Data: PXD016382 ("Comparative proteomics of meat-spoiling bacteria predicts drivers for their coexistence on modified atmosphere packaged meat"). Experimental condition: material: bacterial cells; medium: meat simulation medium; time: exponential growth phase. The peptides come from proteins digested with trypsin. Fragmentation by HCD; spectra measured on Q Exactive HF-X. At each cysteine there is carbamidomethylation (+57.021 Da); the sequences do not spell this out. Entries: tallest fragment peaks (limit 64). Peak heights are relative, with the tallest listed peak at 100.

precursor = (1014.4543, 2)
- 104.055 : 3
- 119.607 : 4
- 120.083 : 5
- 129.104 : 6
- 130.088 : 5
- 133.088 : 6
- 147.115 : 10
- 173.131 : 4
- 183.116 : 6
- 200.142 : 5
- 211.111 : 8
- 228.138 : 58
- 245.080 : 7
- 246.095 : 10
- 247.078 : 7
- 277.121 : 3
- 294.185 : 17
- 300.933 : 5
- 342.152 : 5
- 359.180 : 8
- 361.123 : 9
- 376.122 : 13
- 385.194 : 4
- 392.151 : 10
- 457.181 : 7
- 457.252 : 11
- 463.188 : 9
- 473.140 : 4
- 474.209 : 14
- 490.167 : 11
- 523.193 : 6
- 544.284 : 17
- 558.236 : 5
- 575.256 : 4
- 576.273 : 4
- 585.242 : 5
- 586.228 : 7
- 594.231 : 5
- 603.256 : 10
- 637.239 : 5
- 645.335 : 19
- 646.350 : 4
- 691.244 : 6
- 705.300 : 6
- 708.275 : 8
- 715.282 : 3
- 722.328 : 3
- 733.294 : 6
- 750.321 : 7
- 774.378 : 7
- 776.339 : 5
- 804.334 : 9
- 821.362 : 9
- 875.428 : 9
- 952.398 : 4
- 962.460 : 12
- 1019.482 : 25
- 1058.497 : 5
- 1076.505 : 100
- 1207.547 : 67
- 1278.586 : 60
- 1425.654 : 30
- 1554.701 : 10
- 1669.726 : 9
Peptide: LNMDEFAMGGSTETSYFK, probability 99%
Mods: none
Precursor mass error: +14.2 ppm
Explained intensity: 89%
Cleavages seen: 16 of 17
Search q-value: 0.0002
Precursor neutral mass: 2026.894 Da
Peak identities:
y1: 147.115
y2: 294.185
y3: 457.252
y4: 544.284
y5: 645.335
y6: 774.378
y7: 875.428
y8: 962.460
y9: 1019.482
y10: 1076.505
y11: 1207.547
y12: 1278.586
y13: 1425.654
y14: 1554.701
y15: 1669.726
b2: 228.138
b3: 359.180
b4: 474.209
b5: 603.256
b6: 750.321
b7: 821.362
b8: 952.398
y1-H2O: 129.104
y1-NH3: 130.088
y10-H2O: 1058.497
b2-NH3: 211.111
b3-NH3: 342.152
b4-NH3: 457.181
b5-H2O: 585.242
b5-NH3: 586.228
b6-NH3: 733.294
b7-NH3: 804.334
a2: 200.142
a5: 575.256
a6: 722.328
internal-DE: 245.080
internal-NM: 246.095
internal-MD: 247.078
internal-EF: 277.121
internal-NMD: 361.123
internal-MDE: 376.122
internal-DEF: 392.151
internal-DEFA: 463.188
internal-NMDE: 490.167
internal-MDEF: 523.193
imm(M): 104.055
imm(F): 120.083